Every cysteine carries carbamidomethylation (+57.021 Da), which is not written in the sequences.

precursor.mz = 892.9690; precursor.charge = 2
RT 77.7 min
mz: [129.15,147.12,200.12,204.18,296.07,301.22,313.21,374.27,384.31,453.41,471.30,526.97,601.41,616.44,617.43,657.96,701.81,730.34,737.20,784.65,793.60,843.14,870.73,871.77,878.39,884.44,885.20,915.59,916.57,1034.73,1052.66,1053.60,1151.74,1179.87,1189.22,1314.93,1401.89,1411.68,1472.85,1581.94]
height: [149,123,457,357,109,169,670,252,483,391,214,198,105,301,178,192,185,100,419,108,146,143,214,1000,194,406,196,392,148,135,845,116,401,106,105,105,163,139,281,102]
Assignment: (carb)-GVIASYVHGQINEGLGK
Confidence: fairly high
Not ruled out: none found
PTMs: carbamylation on the N-terminus
Mass error: +1.0 ppm
Share of listed intensity explained: 80%
Cleavages seen: 13 of 16
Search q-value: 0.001
Source protein: Elongation factor Ts (tsf, A9W4G4)
Position in protein: 150-166
Species: Methylorubrum extorquens
Observed mass: 1783.923 Da
Order not fixed by the main ion series: G9-Q10, N12-E13, G14-L15
Interpreted peaks: [(1052.66, "y10"), (313.21, "b3"), (384.31, "b4"), (200.12, "b2"), (737.20, "y14 2+"), (884.44, "precursor-H2O 2+"), (1151.74, "y11"), (915.59, "y9"), (453.41, "b5-H2O"), (204.18, "y2"), (616.44, "b6-H2O"), (1472.85, "y14"), (374.27, "y4"), (471.30, "b5"), (870.73, "b8"), (526.97, "y10 2+"), (657.96, "y12 2+"), (701.81, "y13 2+"), (617.43, "y6"), (1401.89, "y13"), (129.15, "y1-H2O"), (916.57, "y9 iso1"), (793.60, "y15 2+"), (843.14, "y16 2+"), (1411.68, "b13"), (147.12, "y1"), (1053.60, "y10 iso1"), (784.65, "y15-H2O 2+"), (1314.93, "y12"), (1581.94, "b15"), (730.34, "y7")]

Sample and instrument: Sampled organism(s): Methylorubrum extorquens PA1. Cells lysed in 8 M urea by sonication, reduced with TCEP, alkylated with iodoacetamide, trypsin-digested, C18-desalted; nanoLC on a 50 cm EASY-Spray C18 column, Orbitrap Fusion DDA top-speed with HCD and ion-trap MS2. Experimental condition: strain: PA1; material: bacterial cells. enzyme=trypsin. Mass spectrometer: Orbitrap Fusion. Fragmentation method: HCD. Low-resolution MS/MS; allow 0.5 m/z on fragment masses.